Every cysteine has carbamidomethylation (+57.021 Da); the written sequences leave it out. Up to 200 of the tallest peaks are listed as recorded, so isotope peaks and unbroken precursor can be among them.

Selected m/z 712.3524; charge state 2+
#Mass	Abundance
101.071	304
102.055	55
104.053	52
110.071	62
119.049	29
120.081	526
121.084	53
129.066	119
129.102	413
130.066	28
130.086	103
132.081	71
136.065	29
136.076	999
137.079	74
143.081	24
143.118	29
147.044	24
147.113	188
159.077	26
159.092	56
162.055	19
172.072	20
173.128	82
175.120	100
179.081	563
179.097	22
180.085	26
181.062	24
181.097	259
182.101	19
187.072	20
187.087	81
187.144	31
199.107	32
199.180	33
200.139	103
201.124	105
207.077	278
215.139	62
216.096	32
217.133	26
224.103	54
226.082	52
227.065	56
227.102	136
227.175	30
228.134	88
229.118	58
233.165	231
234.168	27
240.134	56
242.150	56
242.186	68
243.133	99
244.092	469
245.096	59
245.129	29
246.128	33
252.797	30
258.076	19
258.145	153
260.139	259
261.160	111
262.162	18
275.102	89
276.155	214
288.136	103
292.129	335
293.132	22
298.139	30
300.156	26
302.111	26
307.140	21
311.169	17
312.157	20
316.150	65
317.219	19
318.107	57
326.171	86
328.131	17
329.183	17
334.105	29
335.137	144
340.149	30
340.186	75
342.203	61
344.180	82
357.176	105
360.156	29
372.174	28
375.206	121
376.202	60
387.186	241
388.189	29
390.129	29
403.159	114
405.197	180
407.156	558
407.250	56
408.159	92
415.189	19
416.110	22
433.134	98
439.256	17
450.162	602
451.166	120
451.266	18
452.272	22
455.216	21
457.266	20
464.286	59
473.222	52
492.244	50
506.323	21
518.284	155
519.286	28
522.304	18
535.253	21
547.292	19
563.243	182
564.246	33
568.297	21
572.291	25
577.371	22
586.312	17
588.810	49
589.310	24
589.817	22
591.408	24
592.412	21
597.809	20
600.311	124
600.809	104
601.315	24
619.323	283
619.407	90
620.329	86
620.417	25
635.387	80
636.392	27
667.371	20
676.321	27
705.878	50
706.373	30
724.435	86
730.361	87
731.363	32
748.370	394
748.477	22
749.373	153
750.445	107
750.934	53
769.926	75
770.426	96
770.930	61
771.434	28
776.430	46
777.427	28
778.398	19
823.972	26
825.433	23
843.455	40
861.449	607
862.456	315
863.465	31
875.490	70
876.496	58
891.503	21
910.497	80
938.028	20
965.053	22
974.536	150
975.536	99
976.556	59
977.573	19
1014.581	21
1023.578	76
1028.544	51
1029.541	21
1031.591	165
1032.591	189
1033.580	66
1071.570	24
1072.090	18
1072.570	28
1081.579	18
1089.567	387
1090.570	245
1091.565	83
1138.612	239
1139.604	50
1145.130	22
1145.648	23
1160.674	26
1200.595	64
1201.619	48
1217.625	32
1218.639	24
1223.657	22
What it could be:
1. [+43.0058]-YQDILETLEEK [0.90]
Calculated mass: 1422.6878 Da
Precursor mass error: +1.7 ppm
Taxon: Nematostella vectensis
Neutral mass: 1422.690 Da
Marked peaks:
Y immonium 136.08
y7 861.45
b3 450.16
a1 179.08
int(QD) 244.09
y1-18 129.10
y6 748.37
y9 1089.57
y7 iso1 862.46
Q immonium 101.07
y5 619.32
b1 207.08
y9 iso1 1090.57
y3-18 387.19
y2 276.16
y1 147.11
b4 563.24
y3 405.20
y4 518.28
y6 iso1 749.37
y2-18 258.15
y8 974.54
b2 335.14
y10-18(2+) 600.31
b3 iso1 451.17
int(QDI) 357.18
int(DI-28) 201.12
y10-18(2+) iso1 600.81
y1-17 130.09
y8 iso1 975.54
int(LE) 243.13
b3-17 433.13
y6-18 730.36
y5 iso1 620.33
int(LET-18) 326.17
y9 iso2 1091.57
int(LET) 344.18
Y immonium iso1 137.08
y10-17 1200.60
int(TL) 215.14
int(DIL) 342.20
int(QD) iso1 245.10
int(DI) 229.12
b2-17 318.11
E immonium 102.06
int(ETLE) 473.22
y7-18 843.46
int(IL-28) 199.18
b4 iso1 564.25
int(QD-28) 216.10
y6-18 iso1 731.36
y10 1217.63
y7 iso2 863.47
int(TL-28) 187.14
int(IL) 227.18
y3-18 iso1 388.19
y9-18 iso1 1072.57
y4 iso1 519.29
int(LEE) 372.17
b5 676.32
a1 iso1 180.09
y9-18 1071.57
y10-18(2+) iso2 601.32
y10 iso1 1218.64
a4 535.25
a2 307.14
int(ILET) 457.27

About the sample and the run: Sample origin: Nematostella vectensis. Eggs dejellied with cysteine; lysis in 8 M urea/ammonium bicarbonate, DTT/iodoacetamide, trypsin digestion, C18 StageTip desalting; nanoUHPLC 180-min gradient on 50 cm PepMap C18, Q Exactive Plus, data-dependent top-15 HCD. The protease here was trypsin. Fragmentation technique: HCD.